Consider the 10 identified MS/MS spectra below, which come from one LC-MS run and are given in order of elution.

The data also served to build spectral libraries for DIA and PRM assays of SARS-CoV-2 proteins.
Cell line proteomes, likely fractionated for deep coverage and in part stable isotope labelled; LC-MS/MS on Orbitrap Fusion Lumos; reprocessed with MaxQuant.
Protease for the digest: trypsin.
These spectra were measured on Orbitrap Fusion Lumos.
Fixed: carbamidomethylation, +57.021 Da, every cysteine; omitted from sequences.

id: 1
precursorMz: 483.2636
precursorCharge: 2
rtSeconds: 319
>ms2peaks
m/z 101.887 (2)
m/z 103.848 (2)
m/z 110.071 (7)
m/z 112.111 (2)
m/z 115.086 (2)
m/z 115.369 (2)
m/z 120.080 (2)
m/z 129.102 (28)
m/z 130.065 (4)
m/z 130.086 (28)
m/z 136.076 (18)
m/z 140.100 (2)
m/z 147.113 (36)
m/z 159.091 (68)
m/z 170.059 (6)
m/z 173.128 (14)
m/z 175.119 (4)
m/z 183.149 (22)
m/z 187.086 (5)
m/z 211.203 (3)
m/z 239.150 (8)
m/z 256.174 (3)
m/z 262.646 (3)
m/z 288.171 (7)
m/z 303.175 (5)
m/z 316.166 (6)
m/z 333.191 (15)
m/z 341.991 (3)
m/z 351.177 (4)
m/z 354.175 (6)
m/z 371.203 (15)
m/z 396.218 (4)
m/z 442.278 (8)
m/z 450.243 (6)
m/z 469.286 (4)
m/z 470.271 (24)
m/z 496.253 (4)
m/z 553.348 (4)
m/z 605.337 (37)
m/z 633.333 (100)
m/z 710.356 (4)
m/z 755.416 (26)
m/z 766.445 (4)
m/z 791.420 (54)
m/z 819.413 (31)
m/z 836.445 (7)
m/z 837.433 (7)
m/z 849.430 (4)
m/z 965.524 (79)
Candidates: {"VRDVYWK": "99%"}
Modified residues: none | Elemental formula: C46H68N12O11 | Neutral mass: 964.513 Da
Peak assignments:
129.10,y1-H2O+
130.09,y1-NH3+
136.08,Y immonium
147.11,y1+
159.09,W immonium
239.15,b2-NH3+
256.17,b2+
316.17,y2-NH3+
333.19,y2+
354.18,b3-NH3+
371.20,b3+
442.28,a4+
470.27,b4+
496.25,y3+
605.34,a5+
633.33,b5+
710.36,y5+
791.42,a6+
819.41,b6+
849.43,y6-NH3+

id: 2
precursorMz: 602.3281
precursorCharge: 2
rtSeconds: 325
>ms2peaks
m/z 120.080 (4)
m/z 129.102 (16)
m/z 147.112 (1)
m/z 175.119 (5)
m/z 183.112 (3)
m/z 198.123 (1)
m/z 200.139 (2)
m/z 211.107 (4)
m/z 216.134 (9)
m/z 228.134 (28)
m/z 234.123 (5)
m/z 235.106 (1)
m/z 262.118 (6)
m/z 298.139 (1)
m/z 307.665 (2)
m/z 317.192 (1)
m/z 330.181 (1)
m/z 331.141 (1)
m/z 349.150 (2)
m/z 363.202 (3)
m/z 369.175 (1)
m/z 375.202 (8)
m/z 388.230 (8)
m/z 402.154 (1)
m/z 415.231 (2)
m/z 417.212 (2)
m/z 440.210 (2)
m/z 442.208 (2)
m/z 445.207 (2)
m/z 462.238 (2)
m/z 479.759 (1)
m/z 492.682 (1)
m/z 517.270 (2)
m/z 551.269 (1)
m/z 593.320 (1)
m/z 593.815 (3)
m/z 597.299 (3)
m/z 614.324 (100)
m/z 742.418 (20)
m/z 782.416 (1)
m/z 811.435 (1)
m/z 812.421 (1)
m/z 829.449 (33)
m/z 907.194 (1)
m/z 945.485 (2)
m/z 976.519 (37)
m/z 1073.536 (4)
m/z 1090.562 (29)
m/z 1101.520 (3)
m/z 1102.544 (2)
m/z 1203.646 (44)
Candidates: {"INFSKPEAAAR": "99%"}
Modified residues: none | Elemental formula: C53H86N16O16 | Neutral mass: 1202.642 Da
Peak assignments:
120.08,F immonium
175.12,y1+
198.12,int. SK-H2O
200.14,a2+
211.11,b2-NH3+
216.13,int. SK
228.13,b2+
234.12,int. NF-CO
235.11,int. FS
262.12,int. NF
298.14,int. PEA
307.67,y6++
317.19,y3+
331.14,int. NFS-H2O
349.15,int. NFS
363.20,y7-NH3++
369.18,int. PEAA
375.20,b3+
388.23,y4+
415.23,y8++
440.21,int. PEAAA
445.21,b4-NH3+
462.24,b4+
517.27,y5+
593.32,precursor-H2O++
593.82,precursor-NH3++
597.30,y6-NH3+
614.32,y6+
742.42,y7+
811.44,y8-H2O+
812.42,y8-NH3+
829.45,y8+
976.52,y9+
1073.54,y10-NH3+
1090.56,y10+
1203.65,precursor+

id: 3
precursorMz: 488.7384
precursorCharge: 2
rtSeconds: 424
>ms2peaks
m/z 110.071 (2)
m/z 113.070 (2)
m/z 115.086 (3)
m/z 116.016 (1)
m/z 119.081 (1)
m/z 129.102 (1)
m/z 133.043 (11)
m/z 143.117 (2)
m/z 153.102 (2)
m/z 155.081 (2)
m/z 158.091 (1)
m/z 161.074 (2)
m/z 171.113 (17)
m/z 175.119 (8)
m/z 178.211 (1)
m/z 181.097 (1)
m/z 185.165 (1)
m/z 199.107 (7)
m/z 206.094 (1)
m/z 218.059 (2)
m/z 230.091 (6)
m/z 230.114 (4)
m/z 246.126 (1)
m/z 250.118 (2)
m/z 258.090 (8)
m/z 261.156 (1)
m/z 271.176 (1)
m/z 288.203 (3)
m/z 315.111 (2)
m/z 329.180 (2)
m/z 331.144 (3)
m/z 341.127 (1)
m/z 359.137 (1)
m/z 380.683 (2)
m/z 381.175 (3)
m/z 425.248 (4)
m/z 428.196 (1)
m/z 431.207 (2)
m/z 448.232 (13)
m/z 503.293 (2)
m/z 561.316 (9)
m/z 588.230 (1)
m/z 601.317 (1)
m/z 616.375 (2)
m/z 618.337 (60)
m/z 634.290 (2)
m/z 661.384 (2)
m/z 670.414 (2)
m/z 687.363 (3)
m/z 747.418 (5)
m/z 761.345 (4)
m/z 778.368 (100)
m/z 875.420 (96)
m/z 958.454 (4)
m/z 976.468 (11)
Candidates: {"TPCGLCLR": "99%"}
Modified residues: only the fixed ones | Elemental formula: C39H69N13O12S2 | Neutral mass: 975.462 Da
Peak assignments:
133.04,C(cam) immonium
158.09,y1-NH3+
171.11,a2+
175.12,y1+
181.10,b2-H2O+
199.11,b2+
218.06,int. CG
258.09,int. PC
271.18,y2-NH3+
288.20,y2+
315.11,int. PCG
331.14,a3+
341.13,b3-H2O+
359.14,b3+
381.18,y6-NH3++
428.20,int. PCGL
431.21,y3-NH3+
448.23,y3+
561.32,y4+
601.32,y5-NH3+
618.34,y5+
761.35,y6-NH3+
778.37,y6+
875.42,y7+
976.47,precursor+

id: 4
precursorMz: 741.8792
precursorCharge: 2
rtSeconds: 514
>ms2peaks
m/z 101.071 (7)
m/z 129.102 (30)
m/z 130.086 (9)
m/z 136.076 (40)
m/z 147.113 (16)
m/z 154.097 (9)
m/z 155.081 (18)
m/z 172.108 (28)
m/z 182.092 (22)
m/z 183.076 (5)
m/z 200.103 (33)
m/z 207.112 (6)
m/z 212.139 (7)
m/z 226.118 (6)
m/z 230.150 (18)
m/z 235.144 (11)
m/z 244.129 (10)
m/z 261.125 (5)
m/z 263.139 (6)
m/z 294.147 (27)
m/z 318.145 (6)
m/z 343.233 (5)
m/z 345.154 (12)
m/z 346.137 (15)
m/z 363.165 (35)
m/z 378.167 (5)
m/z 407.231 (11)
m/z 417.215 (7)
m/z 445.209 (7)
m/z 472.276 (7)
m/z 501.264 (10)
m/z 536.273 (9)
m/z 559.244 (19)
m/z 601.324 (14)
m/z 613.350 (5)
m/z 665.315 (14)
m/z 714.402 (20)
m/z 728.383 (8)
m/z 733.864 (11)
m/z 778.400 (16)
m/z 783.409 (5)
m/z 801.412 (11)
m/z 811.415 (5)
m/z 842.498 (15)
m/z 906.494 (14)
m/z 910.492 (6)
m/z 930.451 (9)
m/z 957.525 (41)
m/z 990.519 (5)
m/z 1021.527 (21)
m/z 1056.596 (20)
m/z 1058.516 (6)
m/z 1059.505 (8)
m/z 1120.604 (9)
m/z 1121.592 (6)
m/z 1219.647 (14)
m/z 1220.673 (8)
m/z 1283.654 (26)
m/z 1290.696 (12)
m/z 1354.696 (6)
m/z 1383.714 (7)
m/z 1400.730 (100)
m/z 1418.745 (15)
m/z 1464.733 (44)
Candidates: {"QAYVDKLEELM[Oxidation]K": "99%"}
Modified residues: oxidation on M11 | Elemental formula: C65H107N15O22S | Neutral mass: 1481.744 Da
Peak assignments:
101.07,a1+
129.10,y1-H2O+
130.09,y1-NH3+
136.08,Y immonium
147.11,y1+
172.11,a2+
182.09,b2-H2O+
183.08,b2-NH3+
200.10,b2+
230.15,y2-CH4SO+
235.14,int. YV-CO
244.13,int. DK
261.13,int. LM[Oxidation]
263.14,int. YV
294.15,y2+
343.23,y3-CH4SO+
345.15,b3-H2O+
346.14,b3-NH3+
363.17,b3+
378.17,int. YVD
407.23,y3+
445.21,b4-NH3+
472.28,y4-CH4SO+
536.27,y4+
559.24,b5-H2O+
665.32,y5+
714.40,y6-CH4SO+
778.40,y6+
801.41,b7-NH3+
842.50,y7-CH4SO+
906.49,y7+
930.45,b8-NH3+
957.53,y8-CH4SO+
1021.53,y8+
1056.60,y9-CH4SO+
1058.52,b9-H2O+
1059.51,b9-NH3+
1219.65,y10-CH4SO+
1283.65,y10+
1290.70,y11-CH4SO+
1354.70,y11+

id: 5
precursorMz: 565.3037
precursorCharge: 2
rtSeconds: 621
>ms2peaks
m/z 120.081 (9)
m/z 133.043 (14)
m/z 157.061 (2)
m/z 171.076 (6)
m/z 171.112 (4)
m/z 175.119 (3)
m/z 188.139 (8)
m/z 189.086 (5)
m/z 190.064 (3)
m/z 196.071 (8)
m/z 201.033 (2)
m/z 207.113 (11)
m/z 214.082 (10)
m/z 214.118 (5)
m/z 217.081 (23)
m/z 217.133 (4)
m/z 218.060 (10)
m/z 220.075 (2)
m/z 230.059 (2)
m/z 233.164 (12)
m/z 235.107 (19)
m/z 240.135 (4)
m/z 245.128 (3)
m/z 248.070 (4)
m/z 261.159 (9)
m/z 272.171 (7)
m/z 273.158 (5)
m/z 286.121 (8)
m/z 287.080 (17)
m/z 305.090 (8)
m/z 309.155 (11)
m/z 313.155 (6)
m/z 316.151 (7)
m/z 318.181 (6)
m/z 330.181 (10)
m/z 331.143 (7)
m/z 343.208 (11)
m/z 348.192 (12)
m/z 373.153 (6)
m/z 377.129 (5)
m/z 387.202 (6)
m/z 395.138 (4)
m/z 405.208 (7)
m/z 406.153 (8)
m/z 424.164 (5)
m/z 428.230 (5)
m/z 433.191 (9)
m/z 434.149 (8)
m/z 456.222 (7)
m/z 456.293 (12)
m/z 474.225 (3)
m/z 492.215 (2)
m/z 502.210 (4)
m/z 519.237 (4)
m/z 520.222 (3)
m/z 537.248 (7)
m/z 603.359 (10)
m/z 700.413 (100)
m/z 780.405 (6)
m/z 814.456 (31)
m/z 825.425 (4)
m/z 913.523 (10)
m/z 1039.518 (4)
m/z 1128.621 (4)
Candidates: {"TDVNPFLAPR": "99%"}
Modified residues: none | Elemental formula: C51H80N14O15 | Neutral mass: 1128.593 Da
Peak assignments:
120.08,F immonium
175.12,y1+
189.09,a2+
214.12,int. VN
217.08,b2+
217.13,int. PF-CO
233.16,int. FL-CO
245.13,int. PF
261.16,int. FL
272.17,y2+
316.15,b3+
343.21,y3+
456.29,y4+
603.36,y5+
700.41,y6+
814.46,y7+
913.52,y8+

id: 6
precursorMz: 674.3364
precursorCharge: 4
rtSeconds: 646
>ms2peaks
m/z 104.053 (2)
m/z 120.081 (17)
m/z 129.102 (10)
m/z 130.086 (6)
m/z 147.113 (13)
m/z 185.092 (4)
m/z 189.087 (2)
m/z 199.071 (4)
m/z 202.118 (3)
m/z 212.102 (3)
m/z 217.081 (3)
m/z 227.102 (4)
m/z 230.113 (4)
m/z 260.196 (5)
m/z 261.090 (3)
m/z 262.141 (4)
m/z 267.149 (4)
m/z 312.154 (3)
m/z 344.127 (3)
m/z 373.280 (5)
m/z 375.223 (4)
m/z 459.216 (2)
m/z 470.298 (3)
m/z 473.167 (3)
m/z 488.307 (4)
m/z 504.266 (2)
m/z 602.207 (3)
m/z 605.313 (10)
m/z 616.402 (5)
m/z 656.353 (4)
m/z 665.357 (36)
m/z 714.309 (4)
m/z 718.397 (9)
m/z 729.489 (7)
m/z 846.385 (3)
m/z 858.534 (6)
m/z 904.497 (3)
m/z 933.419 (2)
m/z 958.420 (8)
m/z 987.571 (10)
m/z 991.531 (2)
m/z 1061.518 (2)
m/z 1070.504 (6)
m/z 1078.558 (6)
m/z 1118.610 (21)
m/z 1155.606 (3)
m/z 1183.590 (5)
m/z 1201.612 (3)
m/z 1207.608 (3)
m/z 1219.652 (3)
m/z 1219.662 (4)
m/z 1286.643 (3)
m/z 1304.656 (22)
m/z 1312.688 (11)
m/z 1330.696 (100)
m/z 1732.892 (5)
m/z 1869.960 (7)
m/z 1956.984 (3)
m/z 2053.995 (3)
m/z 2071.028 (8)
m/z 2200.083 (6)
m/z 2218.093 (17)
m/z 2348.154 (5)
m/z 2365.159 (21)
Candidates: {"ESIFFNSHNVSKPESSSVLTELDK": "99%"}
Modified residues: none | Elemental formula: C118H184N30O42 | Neutral mass: 2693.316 Da
Peak assignments:
120.08,F immonium
129.10,y1-H2O+
130.09,y1-NH3+
147.11,y1+
189.09,a2+
199.07,b2-H2O+
217.08,b2+
262.14,y2+
312.15,b3-H2O+
375.22,y3+
504.27,y4+
605.31,y5+
718.40,y6+
904.50,y8+
991.53,y9+
1078.56,y10+
1207.61,y11+
1286.64,y12-H2O+
1304.66,y12+
1732.89,y16+
1869.96,y17+
1956.98,y18+
2054.00,y19-NH3+
2071.03,y19+
2200.08,y20-H2O+
2218.09,y20+
2348.15,y21-NH3+
2365.16,y21+

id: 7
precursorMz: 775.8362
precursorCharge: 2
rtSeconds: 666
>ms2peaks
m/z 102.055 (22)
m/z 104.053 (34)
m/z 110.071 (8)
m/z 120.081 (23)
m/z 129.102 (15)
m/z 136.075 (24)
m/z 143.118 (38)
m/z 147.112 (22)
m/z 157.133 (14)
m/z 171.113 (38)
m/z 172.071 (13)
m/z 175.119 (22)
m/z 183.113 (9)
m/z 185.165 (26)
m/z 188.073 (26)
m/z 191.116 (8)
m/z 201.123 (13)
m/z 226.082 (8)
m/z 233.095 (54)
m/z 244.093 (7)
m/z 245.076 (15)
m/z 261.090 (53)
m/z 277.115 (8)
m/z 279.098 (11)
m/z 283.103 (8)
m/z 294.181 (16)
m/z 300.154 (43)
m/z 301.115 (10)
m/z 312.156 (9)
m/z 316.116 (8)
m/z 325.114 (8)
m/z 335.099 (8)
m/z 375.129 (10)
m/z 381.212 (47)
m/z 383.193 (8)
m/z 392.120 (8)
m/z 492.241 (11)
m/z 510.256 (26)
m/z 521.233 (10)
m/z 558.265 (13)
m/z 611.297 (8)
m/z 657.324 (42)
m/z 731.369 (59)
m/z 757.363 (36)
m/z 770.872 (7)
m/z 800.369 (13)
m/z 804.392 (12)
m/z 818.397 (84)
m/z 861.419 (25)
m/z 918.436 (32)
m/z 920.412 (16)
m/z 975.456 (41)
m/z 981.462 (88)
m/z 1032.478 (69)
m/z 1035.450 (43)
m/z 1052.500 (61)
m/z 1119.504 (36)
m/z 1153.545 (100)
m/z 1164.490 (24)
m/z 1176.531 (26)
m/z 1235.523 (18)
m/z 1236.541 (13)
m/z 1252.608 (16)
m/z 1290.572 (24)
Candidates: {"MENGSGGGGFFESFK": "99%"}
Modified residues: none | Elemental formula: C68H95N17O23S | Neutral mass: 1549.658 Da
Peak assignments:
102.06,E immonium
104.05,M immonium
120.08,F immonium
129.10,y1-H2O+
147.11,y1+
172.07,int. GGG
233.10,a2+
261.09,b2+
283.10,int. ENG-H2O
294.18,y2+
301.12,int. ENG
375.13,b3+
381.21,y3+
492.24,y4-H2O+
510.26,y4+
657.32,y5+
804.39,y6+
861.42,y7+
918.44,y8+
975.46,y9+
1032.48,y10+
1119.50,y11+
1176.53,y12+
1290.57,y13+

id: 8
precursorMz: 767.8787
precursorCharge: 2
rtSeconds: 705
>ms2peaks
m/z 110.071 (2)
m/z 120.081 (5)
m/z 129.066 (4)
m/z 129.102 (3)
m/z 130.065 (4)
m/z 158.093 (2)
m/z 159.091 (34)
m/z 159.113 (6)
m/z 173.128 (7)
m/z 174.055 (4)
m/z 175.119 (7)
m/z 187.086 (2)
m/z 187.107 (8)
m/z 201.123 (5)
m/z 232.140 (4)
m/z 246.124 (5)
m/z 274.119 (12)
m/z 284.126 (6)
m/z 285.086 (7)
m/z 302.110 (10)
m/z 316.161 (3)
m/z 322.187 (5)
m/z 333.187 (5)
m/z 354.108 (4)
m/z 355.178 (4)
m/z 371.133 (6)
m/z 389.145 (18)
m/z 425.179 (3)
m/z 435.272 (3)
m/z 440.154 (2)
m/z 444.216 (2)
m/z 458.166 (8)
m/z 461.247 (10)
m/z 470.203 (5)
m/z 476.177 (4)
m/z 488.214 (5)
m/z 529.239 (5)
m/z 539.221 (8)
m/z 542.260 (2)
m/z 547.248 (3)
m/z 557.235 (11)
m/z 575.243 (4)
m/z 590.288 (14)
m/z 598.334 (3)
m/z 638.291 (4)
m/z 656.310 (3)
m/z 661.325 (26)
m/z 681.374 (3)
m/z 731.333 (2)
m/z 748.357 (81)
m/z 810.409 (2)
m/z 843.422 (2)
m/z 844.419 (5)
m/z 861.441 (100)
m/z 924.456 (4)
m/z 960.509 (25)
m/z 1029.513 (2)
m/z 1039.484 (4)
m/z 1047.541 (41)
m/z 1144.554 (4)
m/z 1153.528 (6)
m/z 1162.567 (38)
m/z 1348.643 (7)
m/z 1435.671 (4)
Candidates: {"VSWDSVLSAEQTGR": "99%"}
Modified residues: none | Elemental formula: C65H103N19O24 | Neutral mass: 1533.743 Da
Peak assignments:
158.09,y1-NH3+
159.09,W immonium
159.11,a2+
173.13,int. LS-CO
175.12,y1+
187.11,b2+
201.12,int. LS
232.14,y2+
246.12,int. SW-CO
274.12,int. SW
316.16,y3-NH3+
333.19,y3+
355.18,b3-H2O+
371.13,int. SWD-H2O
389.15,int. SWD
444.22,y4-NH3+
461.25,y4+
470.20,b4-H2O+
476.18,int. SWDS
488.21,b4+
547.25,a5+
557.24,b5-H2O+
575.24,b5+
590.29,y5+
661.33,y6+
731.33,y7-NH3+
748.36,y7+
843.42,y8-H2O+
844.42,y8-NH3+
861.44,y8+
960.51,y9+
1047.54,y10+
1144.55,y11-H2O+
1162.57,y11+
1348.64,y12+
1435.67,y13+

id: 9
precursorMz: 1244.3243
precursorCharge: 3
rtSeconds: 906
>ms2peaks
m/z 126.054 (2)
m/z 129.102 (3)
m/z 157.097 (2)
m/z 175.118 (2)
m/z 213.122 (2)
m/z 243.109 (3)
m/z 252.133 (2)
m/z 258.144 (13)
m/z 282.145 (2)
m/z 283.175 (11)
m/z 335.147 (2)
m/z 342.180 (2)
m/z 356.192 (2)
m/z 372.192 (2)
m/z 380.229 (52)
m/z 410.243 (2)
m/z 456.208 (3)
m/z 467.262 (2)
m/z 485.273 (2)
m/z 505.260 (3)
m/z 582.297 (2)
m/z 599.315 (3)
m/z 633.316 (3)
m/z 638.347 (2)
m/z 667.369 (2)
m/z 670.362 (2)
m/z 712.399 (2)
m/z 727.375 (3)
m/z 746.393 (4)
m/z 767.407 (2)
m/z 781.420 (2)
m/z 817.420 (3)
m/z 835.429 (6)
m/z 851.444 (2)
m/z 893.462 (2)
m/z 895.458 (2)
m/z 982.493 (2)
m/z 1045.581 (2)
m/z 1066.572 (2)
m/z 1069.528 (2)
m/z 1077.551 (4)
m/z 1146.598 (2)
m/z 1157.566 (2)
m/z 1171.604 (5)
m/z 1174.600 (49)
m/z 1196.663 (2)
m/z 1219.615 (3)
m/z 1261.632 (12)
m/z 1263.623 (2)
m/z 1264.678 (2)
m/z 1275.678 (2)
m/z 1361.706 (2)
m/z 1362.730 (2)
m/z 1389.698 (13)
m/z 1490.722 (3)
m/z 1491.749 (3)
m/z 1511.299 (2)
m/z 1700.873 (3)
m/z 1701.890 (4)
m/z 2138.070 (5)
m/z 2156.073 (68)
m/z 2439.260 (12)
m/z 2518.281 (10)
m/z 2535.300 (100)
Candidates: {"SGLVGGQLSGGLGLPPGKPPSSSPLTGASPPSFLQGLCR": "90%"}
Modified residues: only the fixed ones | Elemental formula: C164H268N46O51S | Neutral mass: 3729.951 Da
Peak assignments:
129.10,int. VG-CO
157.10,int. VG
175.12,y1+
243.11,int. GGQ
252.13,int. PPG
258.14,b3+
282.15,int. PPS
283.18,int. PGK
335.15,y2+
356.19,int. GGQL
380.23,int. PPGK
456.21,int. PPSSS
505.26,y4+
599.32,b7+
633.32,y5+
712.40,b8+
746.39,y6+
781.42,b9-H2O+
893.46,y7+
895.46,b11-H2O+
1069.53,y21-H2O++
1077.55,y9+
1157.57,y10-NH3+
1174.60,y10+
1196.66,b14+
1219.62,y24++
1261.63,y11+
1389.70,y13+
1490.72,y14+
1700.87,y16+
1701.89,y16+ iso1
2138.07,y21-H2O+
2156.07,y21+
2518.28,y25-NH3+
2535.30,y25+

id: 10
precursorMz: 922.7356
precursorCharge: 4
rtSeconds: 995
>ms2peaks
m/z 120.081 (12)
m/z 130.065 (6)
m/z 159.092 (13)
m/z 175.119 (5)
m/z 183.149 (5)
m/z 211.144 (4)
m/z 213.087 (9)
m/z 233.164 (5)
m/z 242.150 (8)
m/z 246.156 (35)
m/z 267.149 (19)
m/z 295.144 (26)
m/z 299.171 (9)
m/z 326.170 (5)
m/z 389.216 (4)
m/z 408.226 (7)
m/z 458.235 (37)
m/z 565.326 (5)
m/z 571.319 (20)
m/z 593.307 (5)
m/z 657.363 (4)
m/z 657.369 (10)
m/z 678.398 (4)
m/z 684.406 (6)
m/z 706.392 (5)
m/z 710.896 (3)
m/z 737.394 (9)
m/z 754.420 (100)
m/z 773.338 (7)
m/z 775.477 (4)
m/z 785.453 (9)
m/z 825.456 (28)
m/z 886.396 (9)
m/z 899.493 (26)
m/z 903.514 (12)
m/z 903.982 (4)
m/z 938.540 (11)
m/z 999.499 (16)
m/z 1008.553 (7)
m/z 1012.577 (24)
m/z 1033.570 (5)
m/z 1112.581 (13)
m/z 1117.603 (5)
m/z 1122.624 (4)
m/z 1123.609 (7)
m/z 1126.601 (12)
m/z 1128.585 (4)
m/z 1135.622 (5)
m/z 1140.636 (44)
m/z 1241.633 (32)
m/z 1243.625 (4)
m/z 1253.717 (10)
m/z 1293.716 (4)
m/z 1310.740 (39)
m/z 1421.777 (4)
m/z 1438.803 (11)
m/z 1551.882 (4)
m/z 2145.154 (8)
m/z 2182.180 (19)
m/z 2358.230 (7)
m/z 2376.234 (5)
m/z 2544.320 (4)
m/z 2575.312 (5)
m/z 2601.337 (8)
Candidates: {"LSCFHQLLLEPPKLEPLQMTWGMLAPPLGNTR": "90%"}
Modified residues: only the fixed ones | Elemental formula: C168H267N43O44S3 | Neutral mass: 3686.913 Da
Peak assignments:
120.08,F immonium
159.09,W immonium
175.12,y1+
657.37,y6+
737.39,y7-NH3+
754.42,y7+
773.34,b6+
825.46,y8+
938.54,y9+
999.50,b8+
1008.55,b17++
1112.58,b9+
1126.60,y11+
1241.63,b10+
2358.23,b20-H2O+
2376.23,b20+
2544.32,b21-H2O+
2601.34,b22-H2O+